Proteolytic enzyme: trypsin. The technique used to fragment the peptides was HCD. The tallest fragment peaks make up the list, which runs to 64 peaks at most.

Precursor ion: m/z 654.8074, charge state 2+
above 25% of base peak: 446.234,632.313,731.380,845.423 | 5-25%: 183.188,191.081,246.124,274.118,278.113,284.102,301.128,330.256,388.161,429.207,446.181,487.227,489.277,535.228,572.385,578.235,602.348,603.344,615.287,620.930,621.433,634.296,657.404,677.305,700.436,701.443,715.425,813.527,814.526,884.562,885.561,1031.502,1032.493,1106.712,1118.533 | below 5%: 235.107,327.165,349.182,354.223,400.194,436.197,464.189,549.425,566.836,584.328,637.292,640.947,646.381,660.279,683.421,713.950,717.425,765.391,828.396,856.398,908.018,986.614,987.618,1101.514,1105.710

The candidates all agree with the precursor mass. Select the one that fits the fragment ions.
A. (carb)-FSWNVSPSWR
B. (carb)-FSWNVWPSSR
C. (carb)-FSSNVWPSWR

B, (carb)-FSWNVWPSSR. Matches (b and y ions) = 10 for A, 12 for B and 4 for C.

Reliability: 99%
Fragment annotation: 191.081 (b1+); 246.124 (internal SW-CO); 274.118 (internal SW); 278.113 (b2+); 301.128 (internal WN); 349.182 (y3+); 388.161 (internal SWN); 400.194 (internal WNV); 429.207 (y4-NH3+); 436.197 (a3+); 446.181 (b3-H2O+); 446.234 (y4+); 464.189 (b3+); 487.227 (internal SWNV); 578.235 (b4+); 615.287 (y5-NH3+); 632.313 (y5+); 660.279 (b5-NH3+); 677.305 (b5+); 731.380 (y6+); 828.396 (y7-NH3+); 845.423 (y7+); 1031.502 (y8+); 1101.514 (y9-NH3+); 1118.533 (y9+)